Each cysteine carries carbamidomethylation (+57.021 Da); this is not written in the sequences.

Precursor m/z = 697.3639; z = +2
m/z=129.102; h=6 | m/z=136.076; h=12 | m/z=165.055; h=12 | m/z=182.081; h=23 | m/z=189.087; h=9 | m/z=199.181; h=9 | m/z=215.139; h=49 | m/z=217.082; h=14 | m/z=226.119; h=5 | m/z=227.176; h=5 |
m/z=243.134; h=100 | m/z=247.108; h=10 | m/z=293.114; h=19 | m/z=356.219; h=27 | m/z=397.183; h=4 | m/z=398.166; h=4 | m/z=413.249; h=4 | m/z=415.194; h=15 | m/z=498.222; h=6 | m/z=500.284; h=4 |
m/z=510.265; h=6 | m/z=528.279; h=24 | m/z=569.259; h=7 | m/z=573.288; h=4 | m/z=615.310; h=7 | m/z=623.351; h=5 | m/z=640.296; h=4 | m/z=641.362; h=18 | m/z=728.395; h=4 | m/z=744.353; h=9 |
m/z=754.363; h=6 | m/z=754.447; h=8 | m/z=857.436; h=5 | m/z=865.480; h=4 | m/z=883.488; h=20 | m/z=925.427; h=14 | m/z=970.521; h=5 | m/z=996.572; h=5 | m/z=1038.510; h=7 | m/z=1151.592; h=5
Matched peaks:
m/z 136.076: imm(Y)
m/z 182.081: y1
m/z 189.087: int SE-CO
m/z 199.181: int LL-CO
m/z 215.139: a2
m/z 217.082: int SE
m/z 227.176: int LL
m/z 243.134: b2
m/z 293.114: y2-H2O
m/z 356.219: b3
m/z 413.249: int LGNK
m/z 415.194: int GNKD
m/z 754.363: y6
m/z 865.480: b8-H2O
m/z 883.488: b8
m/z 925.427: y8
m/z 996.572: b9
m/z 1038.510: y9
m/z 1151.592: y10
Putative peptide: IELLGNKDISEY (secure, 99%)
Modified residues: none
Monoisotopic mass: 1392.7137 Da
Precursor error: -0.3 ppm
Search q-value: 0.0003
Source protein: Ribosomal RNA processing protein 1 homolog (rrp-1, Q18674)
Residues: 193-204

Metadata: organism=Caenorhabditis elegans. Experimental condition: strain: syp-4::ha(ie29); gfp::cosa-1(meIs8); genotype: HA-tagged SYP-4, GFP-tagged COSA-1; material: meiotic nuclei from germline; time: young adult (48 hours after L1); medium: peptone-enriched nematode growth medium with E. coli OP50; treatment: bait: anti-HA antibody (SYP-4::HA); extract: anti-HA immunoprecipitation, in-gel digestion. Cleavage enzyme: chymotrypsin.